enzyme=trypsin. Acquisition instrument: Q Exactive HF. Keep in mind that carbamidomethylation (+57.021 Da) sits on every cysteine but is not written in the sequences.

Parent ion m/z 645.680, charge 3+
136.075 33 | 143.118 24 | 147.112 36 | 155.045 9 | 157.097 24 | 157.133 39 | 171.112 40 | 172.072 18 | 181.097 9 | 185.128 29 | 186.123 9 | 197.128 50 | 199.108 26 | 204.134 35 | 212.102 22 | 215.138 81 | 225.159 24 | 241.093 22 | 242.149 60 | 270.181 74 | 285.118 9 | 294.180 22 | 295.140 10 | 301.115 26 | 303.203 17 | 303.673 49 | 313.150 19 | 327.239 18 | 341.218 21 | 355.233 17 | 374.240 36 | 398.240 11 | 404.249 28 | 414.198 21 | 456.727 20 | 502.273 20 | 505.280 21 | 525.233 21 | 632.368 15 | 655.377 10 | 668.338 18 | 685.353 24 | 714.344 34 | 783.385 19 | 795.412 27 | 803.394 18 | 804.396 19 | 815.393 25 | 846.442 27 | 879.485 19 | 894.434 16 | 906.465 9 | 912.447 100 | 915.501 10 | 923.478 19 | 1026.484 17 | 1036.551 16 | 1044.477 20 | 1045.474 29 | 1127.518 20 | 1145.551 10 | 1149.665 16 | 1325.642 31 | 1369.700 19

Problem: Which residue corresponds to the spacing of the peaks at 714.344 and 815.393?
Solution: The peaks are 101.049 apart, matching threonine (T) with residue mass 101.048.

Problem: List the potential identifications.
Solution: GVLAGIVPTTNPTSTTMFK
Estimated probability: 99%
Also possible: none found

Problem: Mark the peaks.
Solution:
* 147.112 = y1
* 157.097 = b2
* 242.149 = LAG internal
* 270.181 = b3
* 294.180 = y2
* 295.140 = TNP-H2O internal
* 313.150 = TNP internal
* 341.218 = b4
* 355.233 = LAGI internal
* 398.240 = b5
* 414.198 = PTTN internal
* 456.727 = y8++
* 714.344 = y6
* 815.393 = y7
* 894.434 = y8-H2O
* 912.447 = y8
* 1026.484 = y9
* 1325.642 = y12

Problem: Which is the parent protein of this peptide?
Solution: Aldehyde-alcohol dehydrogenase (adhE, A0AAX1K2M4), residues 116 to 134.

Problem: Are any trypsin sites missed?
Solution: Count: 0.

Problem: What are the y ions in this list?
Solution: y1, y2, y6, y7, y8, y9 and y12.

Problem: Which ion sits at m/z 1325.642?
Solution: The ion y12 gives the peak at m/z 1325.642; it corresponds to the last 12 residues (PTTNPTSTTMFK), charge 1+.